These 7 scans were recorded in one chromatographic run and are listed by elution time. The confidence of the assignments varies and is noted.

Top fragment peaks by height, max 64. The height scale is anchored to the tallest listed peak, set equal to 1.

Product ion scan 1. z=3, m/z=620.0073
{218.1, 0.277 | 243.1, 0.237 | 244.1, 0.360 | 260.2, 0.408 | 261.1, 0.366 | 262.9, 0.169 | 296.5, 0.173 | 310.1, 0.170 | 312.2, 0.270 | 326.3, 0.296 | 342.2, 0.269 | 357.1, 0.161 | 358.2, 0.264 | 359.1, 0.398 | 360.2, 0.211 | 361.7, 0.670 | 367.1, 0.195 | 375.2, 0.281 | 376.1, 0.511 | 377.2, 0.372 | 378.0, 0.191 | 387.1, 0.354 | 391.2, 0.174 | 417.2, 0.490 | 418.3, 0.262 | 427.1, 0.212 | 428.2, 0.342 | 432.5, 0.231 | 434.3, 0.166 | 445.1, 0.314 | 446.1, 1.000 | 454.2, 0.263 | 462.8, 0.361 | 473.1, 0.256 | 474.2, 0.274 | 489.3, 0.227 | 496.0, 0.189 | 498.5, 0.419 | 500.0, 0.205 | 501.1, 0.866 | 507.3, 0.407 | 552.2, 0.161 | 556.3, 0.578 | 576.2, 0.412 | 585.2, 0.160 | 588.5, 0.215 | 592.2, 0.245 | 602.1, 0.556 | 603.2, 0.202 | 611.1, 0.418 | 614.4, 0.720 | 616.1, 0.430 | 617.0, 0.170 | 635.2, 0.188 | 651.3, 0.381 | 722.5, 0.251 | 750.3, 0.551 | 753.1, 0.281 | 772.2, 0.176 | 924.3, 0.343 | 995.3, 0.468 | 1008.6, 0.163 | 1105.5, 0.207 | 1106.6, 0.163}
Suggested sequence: GKRPIVVIAGNHDNPDR - confident
Fragment ions:
- y3, 387.1
- y4, 501.1
- y5, 616.1
- y6, 753.1
- y7²⁺, 434.3
- y8, 924.3
- y8²⁺, 462.8
- y9, 995.3
- y9²⁺, 498.5
- y13³⁺, 474.2
- b3, 342.2
- b5, 552.2
- b6, 651.3
- b6²⁺, 326.3
- b7, 750.3
- b8²⁺, 432.5
- b11, 1105.5
- a7, 722.5
- y5 iso1, 617.0
- b11 iso1, 1106.6

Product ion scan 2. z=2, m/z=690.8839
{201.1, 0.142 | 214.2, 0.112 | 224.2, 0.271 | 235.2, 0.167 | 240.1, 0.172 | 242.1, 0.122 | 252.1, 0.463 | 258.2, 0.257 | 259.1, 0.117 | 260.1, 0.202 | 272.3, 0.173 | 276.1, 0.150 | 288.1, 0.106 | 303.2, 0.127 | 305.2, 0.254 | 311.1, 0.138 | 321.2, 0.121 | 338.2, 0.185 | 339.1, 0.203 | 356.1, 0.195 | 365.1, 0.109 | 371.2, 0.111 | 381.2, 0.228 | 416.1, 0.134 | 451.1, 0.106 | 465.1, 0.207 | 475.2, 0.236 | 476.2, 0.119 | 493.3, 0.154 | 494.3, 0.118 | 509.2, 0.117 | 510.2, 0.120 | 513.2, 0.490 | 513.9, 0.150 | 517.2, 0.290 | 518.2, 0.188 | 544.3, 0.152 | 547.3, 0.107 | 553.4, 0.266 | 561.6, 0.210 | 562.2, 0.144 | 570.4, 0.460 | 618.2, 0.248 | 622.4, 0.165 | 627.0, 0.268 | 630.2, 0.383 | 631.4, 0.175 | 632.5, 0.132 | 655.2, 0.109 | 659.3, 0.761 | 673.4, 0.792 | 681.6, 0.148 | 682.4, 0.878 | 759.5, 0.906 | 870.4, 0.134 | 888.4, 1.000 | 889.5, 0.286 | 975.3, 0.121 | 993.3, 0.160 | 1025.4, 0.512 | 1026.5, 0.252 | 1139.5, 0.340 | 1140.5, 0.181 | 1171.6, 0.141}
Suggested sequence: KLNHEELTQLR - confident
Fragment ions:
- y2, 288.1
- y3, 416.1
- y4, 517.2
- y5, 630.2
- y6, 759.5
- y7, 888.4
- y8, 1025.4
- y8²⁺, 513.2
- y9, 1139.5
- y9²⁺, 570.4
- b2, 242.1
- b3, 356.1
- b4, 493.3
- b5, 622.4
- y7-H2O, 870.4
- b2-H2O, 224.2
- b3-H2O, 338.2
- b3-NH3, 339.1
- b4-H2O, 475.2
- a4, 465.1
- y5 iso1, 631.4
- y7 iso1, 889.5
- y8 iso1, 1026.5
- y9 iso1, 1140.5

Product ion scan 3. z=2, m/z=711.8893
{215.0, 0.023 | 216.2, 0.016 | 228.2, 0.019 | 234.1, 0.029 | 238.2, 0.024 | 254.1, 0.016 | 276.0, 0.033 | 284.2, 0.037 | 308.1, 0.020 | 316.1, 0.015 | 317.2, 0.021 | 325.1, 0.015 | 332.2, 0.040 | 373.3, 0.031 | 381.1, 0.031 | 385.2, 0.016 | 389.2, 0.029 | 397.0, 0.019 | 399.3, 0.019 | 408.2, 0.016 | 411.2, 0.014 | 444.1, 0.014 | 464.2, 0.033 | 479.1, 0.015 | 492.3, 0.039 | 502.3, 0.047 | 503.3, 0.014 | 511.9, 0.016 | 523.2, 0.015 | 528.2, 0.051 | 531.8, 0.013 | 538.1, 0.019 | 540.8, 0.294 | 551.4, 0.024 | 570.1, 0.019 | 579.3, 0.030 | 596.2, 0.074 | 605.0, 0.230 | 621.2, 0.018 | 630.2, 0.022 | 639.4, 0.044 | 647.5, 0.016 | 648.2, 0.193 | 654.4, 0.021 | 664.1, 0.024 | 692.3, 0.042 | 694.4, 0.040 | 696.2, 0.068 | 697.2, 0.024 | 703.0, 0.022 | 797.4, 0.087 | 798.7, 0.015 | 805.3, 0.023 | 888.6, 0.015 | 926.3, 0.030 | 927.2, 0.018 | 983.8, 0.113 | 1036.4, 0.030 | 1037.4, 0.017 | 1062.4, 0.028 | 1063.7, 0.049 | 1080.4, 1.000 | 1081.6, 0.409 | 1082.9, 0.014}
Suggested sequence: DVKPGETGHLLTR - confident
Fragment ions:
- y2, 276.0
- y3, 389.2
- y4, 502.3
- y5, 639.4
- y6, 696.2
- y7, 797.4
- y8, 926.3
- y9, 983.8
- y9²⁺, 492.3
- y10, 1080.4
- y10²⁺, 540.8
- y11²⁺, 605.0
- y12²⁺, 654.4
- b2, 215.0
- y10-H2O, 1062.4
- y4 iso1, 503.3
- y6 iso1, 697.2
- y8 iso1, 927.2
- y10 iso1, 1081.6

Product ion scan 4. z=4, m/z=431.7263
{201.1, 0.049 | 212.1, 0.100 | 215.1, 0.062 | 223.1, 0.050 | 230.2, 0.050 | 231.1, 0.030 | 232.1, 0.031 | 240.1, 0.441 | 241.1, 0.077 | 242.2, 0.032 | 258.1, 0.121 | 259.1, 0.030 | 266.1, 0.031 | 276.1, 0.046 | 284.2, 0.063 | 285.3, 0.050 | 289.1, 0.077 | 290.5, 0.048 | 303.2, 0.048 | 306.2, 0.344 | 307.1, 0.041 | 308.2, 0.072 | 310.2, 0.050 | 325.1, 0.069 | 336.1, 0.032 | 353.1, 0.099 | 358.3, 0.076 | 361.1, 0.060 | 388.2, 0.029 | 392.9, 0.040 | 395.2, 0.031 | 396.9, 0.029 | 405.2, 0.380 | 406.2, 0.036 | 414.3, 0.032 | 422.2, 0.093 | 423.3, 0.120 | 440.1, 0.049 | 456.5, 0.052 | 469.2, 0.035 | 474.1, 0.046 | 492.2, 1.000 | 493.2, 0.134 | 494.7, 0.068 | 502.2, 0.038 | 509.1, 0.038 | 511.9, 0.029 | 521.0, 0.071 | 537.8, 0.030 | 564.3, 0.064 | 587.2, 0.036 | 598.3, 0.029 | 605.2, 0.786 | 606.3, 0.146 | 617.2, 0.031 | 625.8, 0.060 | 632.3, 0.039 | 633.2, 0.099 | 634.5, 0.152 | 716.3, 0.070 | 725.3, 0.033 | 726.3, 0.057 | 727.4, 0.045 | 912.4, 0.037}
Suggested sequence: ELDVNIKTEKDEYK - fairly confident
Fragment ions:
- y2, 310.2
- y7, 912.4
- y3-NH3, 422.2
- y10³⁺ or b11-H2O³⁺, 423.3
- y10²⁺ or b11-H2O²⁺, 634.5

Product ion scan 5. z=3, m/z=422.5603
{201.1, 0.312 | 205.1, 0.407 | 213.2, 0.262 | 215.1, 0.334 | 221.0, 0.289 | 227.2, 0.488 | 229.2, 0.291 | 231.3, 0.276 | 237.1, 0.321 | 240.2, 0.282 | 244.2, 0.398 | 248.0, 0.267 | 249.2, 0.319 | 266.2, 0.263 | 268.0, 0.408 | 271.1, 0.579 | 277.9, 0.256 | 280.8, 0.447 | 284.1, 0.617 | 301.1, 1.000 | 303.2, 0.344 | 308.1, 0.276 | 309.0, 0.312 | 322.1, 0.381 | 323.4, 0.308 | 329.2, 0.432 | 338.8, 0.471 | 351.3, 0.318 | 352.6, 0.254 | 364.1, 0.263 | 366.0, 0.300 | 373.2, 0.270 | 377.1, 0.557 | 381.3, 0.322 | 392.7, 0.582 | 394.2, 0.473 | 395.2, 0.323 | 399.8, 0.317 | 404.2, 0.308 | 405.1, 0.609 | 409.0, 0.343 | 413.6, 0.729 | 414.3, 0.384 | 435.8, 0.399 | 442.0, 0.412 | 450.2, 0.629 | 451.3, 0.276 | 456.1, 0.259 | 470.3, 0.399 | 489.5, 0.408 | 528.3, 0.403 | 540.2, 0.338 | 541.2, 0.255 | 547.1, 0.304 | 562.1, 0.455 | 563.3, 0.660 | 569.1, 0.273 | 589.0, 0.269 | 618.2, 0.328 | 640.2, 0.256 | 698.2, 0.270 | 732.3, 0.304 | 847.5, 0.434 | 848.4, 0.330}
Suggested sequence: ADTMGNLIFRK - fairly confident
Fragment ions:
- y2, 303.2
- y3, 450.2
- y4, 563.3
- y5²⁺, 338.8
- y7, 847.5
- y9²⁺, 540.2
- b7²⁺, 352.6

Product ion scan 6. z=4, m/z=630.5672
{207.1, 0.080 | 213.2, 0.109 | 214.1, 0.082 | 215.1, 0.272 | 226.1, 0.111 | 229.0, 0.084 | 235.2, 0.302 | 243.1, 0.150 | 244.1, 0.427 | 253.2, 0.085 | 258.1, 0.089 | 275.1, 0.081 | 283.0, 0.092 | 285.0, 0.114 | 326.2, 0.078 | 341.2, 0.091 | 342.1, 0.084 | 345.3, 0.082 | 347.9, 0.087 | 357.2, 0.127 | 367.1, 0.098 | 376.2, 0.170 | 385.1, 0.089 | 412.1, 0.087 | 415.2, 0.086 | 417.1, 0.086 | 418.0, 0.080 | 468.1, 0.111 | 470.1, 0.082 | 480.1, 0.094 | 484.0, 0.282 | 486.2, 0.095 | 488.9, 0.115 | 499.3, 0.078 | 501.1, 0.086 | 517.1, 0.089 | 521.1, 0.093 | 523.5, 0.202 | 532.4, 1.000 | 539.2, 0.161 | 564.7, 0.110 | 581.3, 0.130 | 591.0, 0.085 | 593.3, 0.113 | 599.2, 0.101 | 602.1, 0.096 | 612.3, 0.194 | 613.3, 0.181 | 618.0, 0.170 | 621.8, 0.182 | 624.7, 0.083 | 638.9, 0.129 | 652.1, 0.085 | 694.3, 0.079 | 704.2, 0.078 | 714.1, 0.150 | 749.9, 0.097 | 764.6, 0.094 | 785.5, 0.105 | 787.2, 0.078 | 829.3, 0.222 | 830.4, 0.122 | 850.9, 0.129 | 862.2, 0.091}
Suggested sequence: (-17.03)-QTMAVISDM(+15.99)SQPLGFAIGNALEVK - doubtful
Fragment ions:
- b2, 213.2
- b4, 415.2
- b8, 829.3
- b10²⁺, 532.4
- b3-H2O, 326.2
- b8 iso1, 830.4

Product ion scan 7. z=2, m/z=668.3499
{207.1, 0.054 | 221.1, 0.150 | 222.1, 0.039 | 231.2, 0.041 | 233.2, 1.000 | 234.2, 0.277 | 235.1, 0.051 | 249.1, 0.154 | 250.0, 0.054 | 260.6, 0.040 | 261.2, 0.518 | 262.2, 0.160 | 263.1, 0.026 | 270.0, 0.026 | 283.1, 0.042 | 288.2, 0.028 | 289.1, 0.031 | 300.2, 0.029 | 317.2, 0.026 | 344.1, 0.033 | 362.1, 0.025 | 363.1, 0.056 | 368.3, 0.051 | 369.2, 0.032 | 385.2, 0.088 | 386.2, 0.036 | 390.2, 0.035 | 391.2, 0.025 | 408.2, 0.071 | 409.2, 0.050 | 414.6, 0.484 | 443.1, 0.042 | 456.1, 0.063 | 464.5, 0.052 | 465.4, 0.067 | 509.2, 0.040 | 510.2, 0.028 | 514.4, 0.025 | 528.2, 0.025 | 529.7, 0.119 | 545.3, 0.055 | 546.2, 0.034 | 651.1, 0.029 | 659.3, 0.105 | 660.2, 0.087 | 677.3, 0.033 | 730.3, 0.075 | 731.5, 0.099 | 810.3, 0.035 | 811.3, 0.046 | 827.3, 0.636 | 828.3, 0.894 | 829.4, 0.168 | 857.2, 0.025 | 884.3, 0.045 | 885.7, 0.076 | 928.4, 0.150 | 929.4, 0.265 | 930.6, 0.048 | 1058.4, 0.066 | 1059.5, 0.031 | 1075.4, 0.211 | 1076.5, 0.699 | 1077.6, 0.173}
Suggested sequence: FIFTPANC(+57.02)PIR - confident
Fragment ions:
- y2, 288.2
- y3, 385.2
- y4, 545.3
- y6, 730.3
- y7, 827.3
- y7²⁺, 414.6
- y8, 928.4
- y9, 1075.4
- b2, 261.2
- b3, 408.2
- b4, 509.2
- b6, 677.3
- y3-NH3, 368.3
- y4-NH3, 528.2
- y7-NH3, 810.3
- y9-NH3, 1058.4
- b3-H2O, 390.2
- a2, 233.2
- y9-NH3 iso1, 1059.5

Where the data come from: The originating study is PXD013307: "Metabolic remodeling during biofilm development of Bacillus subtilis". This one is from Bacillus subtilis subsp. subtilis NCIB 3610 = ATCC 6051 = DSM 10. Sample conditions: strain: NCIB 3610; material: pellicle biofilm cells; time: 28 h. The sample was digested using trypsin. The method of fragmentation was HCD. Fragment masses are of low resolution, good to about 0.5 m/z.